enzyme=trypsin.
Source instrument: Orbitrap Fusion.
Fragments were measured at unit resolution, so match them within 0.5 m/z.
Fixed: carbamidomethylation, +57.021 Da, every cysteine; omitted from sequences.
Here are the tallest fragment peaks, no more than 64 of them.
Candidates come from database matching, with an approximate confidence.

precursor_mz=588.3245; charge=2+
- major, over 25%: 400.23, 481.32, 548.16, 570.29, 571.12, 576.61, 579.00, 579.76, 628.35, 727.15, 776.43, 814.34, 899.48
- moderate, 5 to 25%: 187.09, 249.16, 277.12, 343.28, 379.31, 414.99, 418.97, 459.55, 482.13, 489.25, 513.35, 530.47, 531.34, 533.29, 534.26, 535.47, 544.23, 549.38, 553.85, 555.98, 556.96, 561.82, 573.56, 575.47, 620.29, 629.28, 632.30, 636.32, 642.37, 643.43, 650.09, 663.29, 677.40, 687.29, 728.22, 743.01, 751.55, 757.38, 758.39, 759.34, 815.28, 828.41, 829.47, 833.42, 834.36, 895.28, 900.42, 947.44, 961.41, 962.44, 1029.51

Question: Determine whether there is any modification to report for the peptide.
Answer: No, there is none to report.

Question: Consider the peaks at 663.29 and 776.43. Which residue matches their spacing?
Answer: Delta = 113.14; match: leucine or isoleucine (L/I) (residue mass 113.08).

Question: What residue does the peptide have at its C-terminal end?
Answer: The residue is arginine (R).

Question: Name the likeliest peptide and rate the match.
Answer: LYATVDLGPAR
Reliability: very high, 99%

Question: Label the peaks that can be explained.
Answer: 249.16 is a2, 277.12 is b2, 343.28 is y3, 400.23 is y4, 513.35 is y5, 579.00 is prec-H2O++, 628.35 is y6, 629.28 is y6 M+1, 663.29 is b6, 758.39 is b7-H2O, 776.43 is b7, 828.41 is y8, 829.47 is y8 M+1, 833.42 is b8, 899.48 is y9, 900.42 is y9 M+1

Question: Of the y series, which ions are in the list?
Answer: y3, y4, y5, y6, y8 and y9.